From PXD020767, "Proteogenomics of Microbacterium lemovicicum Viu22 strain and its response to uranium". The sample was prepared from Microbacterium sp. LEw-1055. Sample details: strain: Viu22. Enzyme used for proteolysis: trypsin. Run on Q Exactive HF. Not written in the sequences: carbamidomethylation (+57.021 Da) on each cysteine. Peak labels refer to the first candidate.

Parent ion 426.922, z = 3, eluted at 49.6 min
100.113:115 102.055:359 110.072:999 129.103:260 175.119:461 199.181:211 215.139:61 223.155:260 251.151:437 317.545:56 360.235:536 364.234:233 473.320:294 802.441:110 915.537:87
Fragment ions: [(175.119, "y1"), (360.235, "y3"), (473.320, "y4"), (802.441, "y7"), (364.234, "b3"), (199.181, "a2"), (223.155, "int LH-CO"), (251.151, "int LH"), (102.055, "E immonium"), (110.072, "H immonium")]
Candidate peptides:
  LLHLEAELGKR, probability 99%
Modified residues: none
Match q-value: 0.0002
Precursor neutral mass: 1277.744 Da